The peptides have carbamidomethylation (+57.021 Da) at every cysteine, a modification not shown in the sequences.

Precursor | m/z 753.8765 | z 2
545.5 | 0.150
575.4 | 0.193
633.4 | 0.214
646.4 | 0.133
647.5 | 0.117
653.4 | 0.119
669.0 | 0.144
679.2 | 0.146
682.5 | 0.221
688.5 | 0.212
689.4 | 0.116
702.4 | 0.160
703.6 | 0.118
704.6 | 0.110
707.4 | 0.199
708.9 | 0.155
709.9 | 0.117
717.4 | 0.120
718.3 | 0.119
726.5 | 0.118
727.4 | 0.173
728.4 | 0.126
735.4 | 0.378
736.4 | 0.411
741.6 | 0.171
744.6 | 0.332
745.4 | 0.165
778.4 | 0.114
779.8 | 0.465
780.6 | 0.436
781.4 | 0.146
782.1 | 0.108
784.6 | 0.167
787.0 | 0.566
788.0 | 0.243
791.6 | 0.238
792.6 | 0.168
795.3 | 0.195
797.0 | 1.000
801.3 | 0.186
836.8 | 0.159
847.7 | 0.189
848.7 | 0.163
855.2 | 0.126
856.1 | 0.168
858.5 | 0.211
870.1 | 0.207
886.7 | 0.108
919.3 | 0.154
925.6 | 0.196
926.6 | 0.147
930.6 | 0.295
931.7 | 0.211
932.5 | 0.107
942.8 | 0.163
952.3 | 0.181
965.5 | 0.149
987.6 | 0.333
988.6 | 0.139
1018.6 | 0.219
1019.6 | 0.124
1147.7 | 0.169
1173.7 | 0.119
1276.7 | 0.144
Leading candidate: VMEECGLLDVTIK 90%
Modified residues: only the fixed ones | Molecular formula: C64H111N15O22S2 | Precursor error: -5.6 ppm | Share of listed intensity explained: 13% | Bonds covered: 6 of 12 | Organism: Chlamydomonas reinhardtii | Measured neutral mass: 1505.738 Da
Explained peaks:
  575.4 y5
  688.5 y6
  689.4 y6 isotope
  744.6 p-H2O++
  858.5 y8
  1018.6 y9
  1019.6 y9 isotope
  1147.7 y10
  1276.7 y11

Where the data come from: Material from Chlamydomonas reinhardtii was analysed. Sample details: run type: fraction series; strain: UTEX 2337 (cell wall-less); material: whole cells; extract: nuclear extract (CelLytic PN kit); method: size exclusion fractionation (BioSep-SEC-s4000), Orbitrap Fusion; fraction: 34. Proteolysis was carried out with trypsin. Fragments were measured at unit resolution, so match them within 0.5 m/z.